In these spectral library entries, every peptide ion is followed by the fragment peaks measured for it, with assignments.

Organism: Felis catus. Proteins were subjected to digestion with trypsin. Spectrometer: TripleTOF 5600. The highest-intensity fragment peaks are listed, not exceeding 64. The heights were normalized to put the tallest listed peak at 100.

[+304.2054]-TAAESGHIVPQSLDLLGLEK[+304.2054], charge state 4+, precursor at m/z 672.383
110.073/50 [immonium H] 136.077/28 139.087/14 141.094/14 143.110/21 143.121/21 145.105/28 147.113/16
171.113/11 173.132/14 175.119/13 199.183/11 201.123/19 201.186/61 203.184/23 205.192/26
219.197/40 221.195/10 223.201/17 226.120/44 229.120/14 295.142/33 [int(PQS-H2O)] 305.208/14 313.153/32 [int(PQS)]
376.246/19 376.260/11 451.303/21 451.319/79 [y1] 477.301/10 [b2] 523.250/12 524.242/18 541.256/77
541.272/29 548.341/17 [b3] 562.358/14 [y2-H2O] 580.356/51 [y2] 677.354/12 677.378/14 [b4] 750.443/50 [y11-NH3++] 750.466/63 [y4]
821.404/32 821.437/65 [b6] 930.491/16 930.495/39 [a7] 958.467/40 958.493/100 [b7] 958.512/24 1038.656/14
1043.579/17 [a8] 1071.531/17 1071.559/23 1071.573/61 [b8] 1071.590/16 1170.590/24 1170.620/53 1170.634/57
1170.646/69 [b9] 1170.676/27 1170.706/14 1342.856/14 1395.756/14 [b11] 1464.771/16 [b12-H2O] 1710.891/30 [b14] 1711.924/14
Confidence in the match: 99%